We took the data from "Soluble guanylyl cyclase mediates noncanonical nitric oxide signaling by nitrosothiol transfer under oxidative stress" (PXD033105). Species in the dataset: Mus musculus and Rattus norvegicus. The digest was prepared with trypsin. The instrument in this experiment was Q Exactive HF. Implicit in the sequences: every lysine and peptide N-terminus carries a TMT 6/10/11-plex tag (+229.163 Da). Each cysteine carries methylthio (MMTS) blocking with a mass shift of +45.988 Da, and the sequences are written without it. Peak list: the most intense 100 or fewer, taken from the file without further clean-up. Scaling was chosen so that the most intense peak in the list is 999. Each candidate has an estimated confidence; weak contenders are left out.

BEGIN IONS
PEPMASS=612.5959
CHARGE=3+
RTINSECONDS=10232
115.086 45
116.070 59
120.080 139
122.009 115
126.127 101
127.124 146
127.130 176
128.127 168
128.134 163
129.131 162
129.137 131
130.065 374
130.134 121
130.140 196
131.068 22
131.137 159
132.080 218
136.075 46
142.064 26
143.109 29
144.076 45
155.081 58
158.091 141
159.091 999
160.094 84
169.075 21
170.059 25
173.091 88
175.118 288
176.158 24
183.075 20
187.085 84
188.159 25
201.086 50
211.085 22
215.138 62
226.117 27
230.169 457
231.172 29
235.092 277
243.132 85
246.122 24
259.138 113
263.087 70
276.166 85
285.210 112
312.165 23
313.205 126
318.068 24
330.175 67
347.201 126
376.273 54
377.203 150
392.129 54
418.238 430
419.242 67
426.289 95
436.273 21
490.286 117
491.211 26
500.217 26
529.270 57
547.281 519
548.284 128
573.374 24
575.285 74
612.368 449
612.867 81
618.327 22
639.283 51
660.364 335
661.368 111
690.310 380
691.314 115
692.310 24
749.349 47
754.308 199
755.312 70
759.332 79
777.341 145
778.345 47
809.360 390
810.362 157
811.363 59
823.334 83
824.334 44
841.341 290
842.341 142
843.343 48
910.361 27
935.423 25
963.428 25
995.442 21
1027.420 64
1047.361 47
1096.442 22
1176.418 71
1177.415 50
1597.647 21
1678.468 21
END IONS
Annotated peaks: 175.118 -> y1 | 276.166 -> y2 | 347.201 -> y3 | 418.238 -> y4 | 547.281 -> y5 | 660.364 -> y6 | 809.360 -> y7 | 995.442 -> y8 | 377.203 -> b1 | 490.286 -> b2 | 639.283 -> b3 | 754.308 -> b4 | 841.341 -> b5 | 1027.420 -> b6 | 1176.418 -> b7 | 158.091 -> y1-17 | 259.138 -> y2-17 | 330.175 -> y3-17 | 529.270 -> y5-18 | 426.289 -> b2-64 | 575.285 -> b3-64 | 690.310 -> b4-64 | 777.341 -> b5-64 | 823.334 -> b5-18 | 963.428 -> b6-64 | 155.081 -> int AT-18 | 173.091 -> int AT | 183.075 -> int EA-18 | 201.086 -> int EA | 215.138 -> int IE-28 | 235.092 -> int LC-28 | 243.132 -> int IE | 263.087 -> int LC | 392.129 -> int CIE | 159.091 -> imm(W) | 230.169 -> intact tag | 126.127 -> reporter | 127.124 -> reporter | 127.130 -> reporter | 128.127 -> reporter | 128.134 -> reporter | 129.131 -> reporter | 129.137 -> reporter | 130.134 -> reporter | 130.140 -> reporter | 131.137 -> reporter | 160.094 -> imm(W) 13C | 231.172 -> intact tag 13C | 419.242 -> y4 13C | 548.284 -> y5 13C | 661.368 -> y6 13C | 691.314 -> b4-64 13C | 755.312 -> b4 13C | 778.345 -> b5-64 13C | 810.362 -> y7 13C | 811.363 -> y7 13C2 | 824.334 -> b5-18 13C | 842.341 -> b5 13C | 843.343 -> b5 13C2 | 1177.415 -> b7 13C
Candidates, best first:
- M(+15.99)LCDSWCIEAATR - 99%
Cleavages seen: 12 of 12
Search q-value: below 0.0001
Residues whose order the peaks leave open: none